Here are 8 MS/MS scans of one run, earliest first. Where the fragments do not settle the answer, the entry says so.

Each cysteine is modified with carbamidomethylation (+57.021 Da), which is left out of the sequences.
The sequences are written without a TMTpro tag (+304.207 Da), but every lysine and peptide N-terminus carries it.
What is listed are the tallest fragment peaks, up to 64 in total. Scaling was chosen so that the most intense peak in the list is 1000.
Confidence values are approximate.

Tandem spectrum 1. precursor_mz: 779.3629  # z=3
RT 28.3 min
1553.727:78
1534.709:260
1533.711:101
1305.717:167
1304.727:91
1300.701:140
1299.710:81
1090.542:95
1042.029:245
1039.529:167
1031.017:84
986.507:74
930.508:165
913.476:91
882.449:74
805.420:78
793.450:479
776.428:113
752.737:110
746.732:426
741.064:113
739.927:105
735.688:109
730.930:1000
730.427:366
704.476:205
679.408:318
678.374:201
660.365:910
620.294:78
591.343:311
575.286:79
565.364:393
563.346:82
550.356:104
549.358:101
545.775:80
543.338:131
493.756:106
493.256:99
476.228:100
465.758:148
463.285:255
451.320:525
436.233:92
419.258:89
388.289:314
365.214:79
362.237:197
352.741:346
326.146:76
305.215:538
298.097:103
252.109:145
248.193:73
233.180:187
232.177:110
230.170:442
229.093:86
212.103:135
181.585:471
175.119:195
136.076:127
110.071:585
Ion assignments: immonium H at 110.071; immonium Y at 136.076; tag ion at 305.215; int. PNN at 326.146; b(1) at 362.237; y(1) at 451.320; b(2) at 463.285; y(5)²⁺ at 465.758; y(6)²⁺ at 545.775; a(3) at 563.346; y(2) at 565.364; b(3) at 591.343; b(4)-H3PO4 at 660.365; y(3) at 679.408; y(4)-NH3 at 776.428; y(4) at 793.450; y(5)-NH3 at 913.476; y(5) at 930.508; y(6) at 1090.542
Peptide call: GTQS(+79.97)PNNYCHNNNK
Certainty: confident

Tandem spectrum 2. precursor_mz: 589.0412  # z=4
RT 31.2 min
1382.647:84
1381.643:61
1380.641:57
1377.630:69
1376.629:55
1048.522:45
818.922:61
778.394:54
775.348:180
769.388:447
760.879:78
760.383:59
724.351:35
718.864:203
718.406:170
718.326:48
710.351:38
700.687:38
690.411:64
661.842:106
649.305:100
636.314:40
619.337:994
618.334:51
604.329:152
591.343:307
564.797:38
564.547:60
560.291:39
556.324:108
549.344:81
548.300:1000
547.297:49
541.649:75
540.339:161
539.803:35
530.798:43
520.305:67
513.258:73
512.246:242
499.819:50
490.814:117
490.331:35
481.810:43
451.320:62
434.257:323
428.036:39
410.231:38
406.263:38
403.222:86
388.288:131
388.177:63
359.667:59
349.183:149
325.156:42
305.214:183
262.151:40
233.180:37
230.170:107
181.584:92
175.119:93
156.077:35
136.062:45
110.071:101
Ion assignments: immonium H at 110.071; y(1) at 175.119; y(2) at 262.151; tag ion at 305.214; y(5)²⁺ at 325.156; y(3) at 349.183; y(6)-H3PO4²⁺ at 359.667; y(7)-H3PO4²⁺ at 388.177; a(1) at 406.263; b(1) at 434.257; int. KG at 490.331; y(4) at 512.246; a(2) at 520.305; b(2) at 548.300; parent-H3PO4⁴⁺ at 564.547; parent-H3PO4⁴⁺ M+1 at 564.797; a(3) at 591.343; y(8)-H3PO4²⁺ at 604.329; b(3) at 619.337; y(5) at 649.305; y(9)-H3PO4²⁺ at 661.842; a(4) at 690.411; y(6)-H3PO4 at 718.326; b(4) at 718.406; y(10)-H3PO4²⁺ at 718.864; y(11)-H3PO4²⁺ at 769.388; y(7)-H3PO4 at 775.348; y(12)-H3PO4²⁺ at 818.922; b(7) at 1048.522
Peptide call: ENAVTNDKGS(+79.97)HYSSR
Certainty: confident

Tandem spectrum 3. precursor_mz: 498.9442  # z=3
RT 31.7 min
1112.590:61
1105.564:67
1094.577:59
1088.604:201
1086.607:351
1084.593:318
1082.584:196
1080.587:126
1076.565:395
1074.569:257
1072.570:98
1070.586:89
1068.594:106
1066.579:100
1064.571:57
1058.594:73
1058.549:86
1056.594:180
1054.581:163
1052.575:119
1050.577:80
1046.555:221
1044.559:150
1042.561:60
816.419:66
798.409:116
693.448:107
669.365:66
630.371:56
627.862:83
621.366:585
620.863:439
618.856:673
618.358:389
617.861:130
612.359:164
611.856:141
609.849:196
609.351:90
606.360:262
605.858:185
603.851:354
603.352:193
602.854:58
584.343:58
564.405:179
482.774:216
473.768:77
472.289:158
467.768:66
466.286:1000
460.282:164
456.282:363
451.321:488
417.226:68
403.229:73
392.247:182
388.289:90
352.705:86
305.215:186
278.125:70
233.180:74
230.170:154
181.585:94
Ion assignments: tag ion at 305.215; b(4)-H3PO4²⁺ at 352.705; b(1) at 392.247; b(5)-H3PO4²⁺ at 417.226; y(1) at 451.321; y(5)-NH3²⁺ at 460.282; parent-H3PO4³⁺ at 466.286; b(6)-H3PO4²⁺ at 473.768; y(2) at 564.405; y(3) at 693.448
Peptide call: SS(+79.97)SRELK
Certainty: likely
Runners-up: SSS(+79.97)RELK, unlikely
The peaks do not settle the modification site.

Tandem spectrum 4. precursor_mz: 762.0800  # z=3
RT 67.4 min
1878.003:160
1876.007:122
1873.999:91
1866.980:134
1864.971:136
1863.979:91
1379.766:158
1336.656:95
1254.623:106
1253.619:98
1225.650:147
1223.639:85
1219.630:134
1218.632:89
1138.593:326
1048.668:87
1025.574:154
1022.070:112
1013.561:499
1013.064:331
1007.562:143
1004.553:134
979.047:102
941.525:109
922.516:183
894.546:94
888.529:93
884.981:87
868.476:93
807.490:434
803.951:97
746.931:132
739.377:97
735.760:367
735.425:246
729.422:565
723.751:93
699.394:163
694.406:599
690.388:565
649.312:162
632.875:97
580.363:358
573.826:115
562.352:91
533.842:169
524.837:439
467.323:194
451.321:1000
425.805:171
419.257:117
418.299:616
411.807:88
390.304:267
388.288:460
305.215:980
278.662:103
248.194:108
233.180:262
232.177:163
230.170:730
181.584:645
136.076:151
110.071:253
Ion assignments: tag ion at 305.215; a(1) at 390.304; b(1) at 418.299; b(2)²⁺ at 425.805; y(1) at 451.321; b(3)-H3PO4²⁺ at 467.323; b(4)-H3PO4²⁺ at 524.837; y(2)-H2O at 562.352; b(4)²⁺ at 573.826; y(2) at 580.363; b(6)-H3PO4²⁺ at 632.875; b(7)-H3PO4²⁺ at 690.388; y(3) at 694.406; parent-H3PO4³⁺ at 729.422; b(7)²⁺ at 739.377; b(8)-H3PO4²⁺ at 746.931; b(9)-H3PO4²⁺ at 803.951; y(4) at 807.490; b(10)-H3PO4²⁺ at 868.476; y(10)-H3PO4²⁺ at 884.981; y(5) at 922.516; b(4)-H3PO4 at 1048.668; y(7) at 1138.593; y(8) at 1253.619; y(8) M+1 at 1254.623; y(9)-H3PO4 at 1336.656; b(7)-H3PO4 at 1379.766
Peptide call: IKT(+79.97)DSEDINEK
Certainty: confident

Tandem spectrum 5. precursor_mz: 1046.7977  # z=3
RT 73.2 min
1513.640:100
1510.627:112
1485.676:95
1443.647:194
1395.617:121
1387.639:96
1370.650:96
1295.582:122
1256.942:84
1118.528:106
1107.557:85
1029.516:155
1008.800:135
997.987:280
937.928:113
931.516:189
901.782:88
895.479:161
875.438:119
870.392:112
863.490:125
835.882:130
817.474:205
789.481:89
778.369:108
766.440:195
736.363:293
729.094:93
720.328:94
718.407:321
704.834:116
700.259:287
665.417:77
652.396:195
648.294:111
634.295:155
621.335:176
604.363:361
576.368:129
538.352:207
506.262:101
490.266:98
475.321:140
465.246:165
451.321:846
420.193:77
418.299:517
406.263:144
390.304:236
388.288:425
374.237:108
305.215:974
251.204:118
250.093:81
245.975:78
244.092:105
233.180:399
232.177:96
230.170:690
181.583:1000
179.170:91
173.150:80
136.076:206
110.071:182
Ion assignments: immonium Y at 136.076; tag ion at 305.215; y(1) at 451.321; b(1) at 465.246; y(2) at 538.352; b(3) at 621.335; b(8)²⁺ at 648.294; y(3) at 652.396; b(9)²⁺ at 704.834; b(4) at 736.363; y(4) at 766.440; b(10)²⁺ at 778.369; b(11)²⁺ at 835.882; b(12)-H3PO4²⁺ at 870.392; b(5)-NH3 at 875.438; y(5) at 895.479; b(7)-NH3 at 1118.528; b(8) at 1295.582; y(9)-H3PO4 at 1370.650; y(10)-H3PO4 at 1485.676
Peptide call: CGVDRNECLFDS(+79.97)YNEENNSK
Certainty: confident

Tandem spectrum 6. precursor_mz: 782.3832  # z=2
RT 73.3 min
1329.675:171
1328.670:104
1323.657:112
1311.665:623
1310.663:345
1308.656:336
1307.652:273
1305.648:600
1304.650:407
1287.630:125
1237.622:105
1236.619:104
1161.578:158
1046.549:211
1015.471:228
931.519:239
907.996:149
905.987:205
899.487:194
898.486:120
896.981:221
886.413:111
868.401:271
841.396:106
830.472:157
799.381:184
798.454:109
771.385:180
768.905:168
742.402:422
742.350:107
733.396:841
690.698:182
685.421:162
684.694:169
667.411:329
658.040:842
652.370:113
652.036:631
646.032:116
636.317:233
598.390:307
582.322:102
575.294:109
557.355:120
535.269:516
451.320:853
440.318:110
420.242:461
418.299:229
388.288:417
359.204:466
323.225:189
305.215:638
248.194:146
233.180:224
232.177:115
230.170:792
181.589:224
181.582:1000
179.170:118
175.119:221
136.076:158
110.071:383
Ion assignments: immonium Y at 136.076; tag ion at 305.215; b(1) at 420.242; y(1) at 451.320; b(2) at 535.269; y(2) at 598.390; b(3) at 636.317; y(3)-H3PO4 at 667.411; parent-H3PO4²⁺ at 733.396; a(4) at 771.385; b(4) at 799.381; y(4)-H3PO4 at 830.472; b(5)-H3PO4 at 868.401; y(5)-H3PO4 at 931.519; b(6)-H3PO4 at 1015.471; y(6)-H3PO4 at 1046.549
Peptide call: DDTYS(+79.97)FK
Certainty: confident

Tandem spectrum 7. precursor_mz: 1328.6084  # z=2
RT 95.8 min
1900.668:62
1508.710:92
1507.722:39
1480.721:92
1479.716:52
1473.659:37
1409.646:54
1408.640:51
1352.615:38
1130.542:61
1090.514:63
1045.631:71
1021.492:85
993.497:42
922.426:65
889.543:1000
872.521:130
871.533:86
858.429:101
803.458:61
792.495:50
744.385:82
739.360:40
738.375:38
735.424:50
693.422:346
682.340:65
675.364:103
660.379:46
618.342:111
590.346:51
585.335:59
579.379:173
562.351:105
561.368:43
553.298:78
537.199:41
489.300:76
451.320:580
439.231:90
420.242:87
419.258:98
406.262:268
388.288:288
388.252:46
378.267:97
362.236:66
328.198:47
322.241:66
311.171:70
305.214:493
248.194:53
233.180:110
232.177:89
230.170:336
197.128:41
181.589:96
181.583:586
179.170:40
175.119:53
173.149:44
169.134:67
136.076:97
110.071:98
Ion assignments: immonium Y at 136.076; int. VP-CO at 169.134; int. VP at 197.128; tag ion at 305.214; int. PVN at 311.171; a(1) at 378.267; b(1) at 406.262; int. PVNQ at 439.231; y(1) at 451.320; b(2)-CH4SO at 489.300; b(2) at 553.298; y(2)-H2O at 561.368; y(2)-NH3 at 562.351; y(2) at 579.379; b(3)-CH4SO at 618.342; b(4)-CH4SO at 675.364; b(3) at 682.340; y(3) at 693.422; b(4) at 739.360; y(4) at 792.495; y(5)-NH3 at 872.521; y(5) at 889.543; b(6)-H3PO4 at 922.426; y(7) at 1045.631
Peptide call: TM(+15.99)EGS(+79.97)NYS(+79.97)FNGVPVNQK
Certainty: possible
Runners-up: TM(+15.99)EGS(+79.97)NY(+79.97)SFNGVPVNQK, unlikely; TM(+15.99)EGSNY(+79.97)S(+79.97)FNGVPVNQK, unlikely
The peaks do not settle the modification site.

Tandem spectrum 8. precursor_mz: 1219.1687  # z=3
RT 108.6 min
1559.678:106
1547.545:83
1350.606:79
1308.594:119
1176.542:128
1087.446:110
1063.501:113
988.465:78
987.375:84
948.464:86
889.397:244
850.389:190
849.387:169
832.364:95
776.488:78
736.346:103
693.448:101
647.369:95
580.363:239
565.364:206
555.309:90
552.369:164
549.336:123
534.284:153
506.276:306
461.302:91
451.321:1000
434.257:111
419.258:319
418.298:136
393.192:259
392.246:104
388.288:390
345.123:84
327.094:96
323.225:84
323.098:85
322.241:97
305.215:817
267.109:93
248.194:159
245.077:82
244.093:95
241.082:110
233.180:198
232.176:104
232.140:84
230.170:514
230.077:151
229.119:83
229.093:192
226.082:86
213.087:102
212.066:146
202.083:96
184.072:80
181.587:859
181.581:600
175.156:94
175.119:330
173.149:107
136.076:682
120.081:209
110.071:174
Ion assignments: immonium F at 120.081; immonium Y at 136.076; y(1) at 175.119; tag ion at 305.215; y(3) at 393.192; b(1) at 419.258; y(4) at 506.276; b(2) at 534.284; y(7)-NH3 at 832.364; y(7) at 849.387; b(6)-H3PO4 at 889.397; y(8) at 948.464; b(6) at 987.375; b(7)-H3PO4 at 988.465; y(10) at 1176.542
Peptide call: NDS(+79.97)DGNVGNFDNNSTYSYMNNVNNDISMR
Certainty: probable

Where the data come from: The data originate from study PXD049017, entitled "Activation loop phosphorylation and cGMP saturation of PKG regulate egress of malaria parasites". Sample from Plasmodium falciparum 3D7. Conditions of this sample: strain: 3D7; material: schizonts; treatment: compound 2 for 2 h then washout for 15 min; extract: phosphopeptides (SMOAC TiO2 and Fe-NTA), high pH reversed-phase fraction; tmt mix: PKG-GFP control, pkg T695A and pkg T695E lines (rapamycin treated), 3 biological x 2 technical replicates; fraction: 4. enzyme=trypsin. Fragment spectra were generated by HCD and measured on Orbitrap Eclipse.